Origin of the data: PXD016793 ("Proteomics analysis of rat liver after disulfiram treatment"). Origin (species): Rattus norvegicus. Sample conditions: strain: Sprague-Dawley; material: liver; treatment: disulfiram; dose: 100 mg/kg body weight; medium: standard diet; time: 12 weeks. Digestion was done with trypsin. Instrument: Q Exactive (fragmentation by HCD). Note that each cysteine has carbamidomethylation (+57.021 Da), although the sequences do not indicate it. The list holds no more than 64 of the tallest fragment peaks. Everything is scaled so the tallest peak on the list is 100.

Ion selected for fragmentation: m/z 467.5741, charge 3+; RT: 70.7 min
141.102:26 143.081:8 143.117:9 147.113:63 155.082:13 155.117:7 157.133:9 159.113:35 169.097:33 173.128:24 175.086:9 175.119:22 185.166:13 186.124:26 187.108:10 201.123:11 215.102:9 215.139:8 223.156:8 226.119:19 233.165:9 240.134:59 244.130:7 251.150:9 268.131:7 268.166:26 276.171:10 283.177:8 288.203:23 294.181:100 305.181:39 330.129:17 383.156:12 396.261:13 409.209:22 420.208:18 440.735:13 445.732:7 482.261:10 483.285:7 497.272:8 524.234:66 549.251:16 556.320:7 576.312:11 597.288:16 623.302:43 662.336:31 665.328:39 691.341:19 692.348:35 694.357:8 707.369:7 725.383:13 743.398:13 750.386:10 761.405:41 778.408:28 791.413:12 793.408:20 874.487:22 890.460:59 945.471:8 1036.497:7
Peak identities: {"147.113": "y1 +K", "294.181": "y2 +F", "409.209": "y3 +D", "524.234": "y4 +D", "623.302": "y5 +V", "793.408": "y7 +GL", "890.460": "y8 +P", "445.732": "y8++", "268.131": "b3 +AN[Ammonia-loss]V", "383.156": "b4 +D", "665.328": "b7 +KPG", "778.408": "b8 +L", "276.171": "y2-H2O", "240.134": "a3", "268.166": "int. PGL", "283.177": "int. KPG", "330.129": "int. VDD", "396.261": "int. KPGL", "482.261": "int. PGLVD", "597.288": "int. PGLVDD"}
Leading candidate: AN[Ammonia-loss]VDKPGLVDDFK
Assignment confidence: 0.70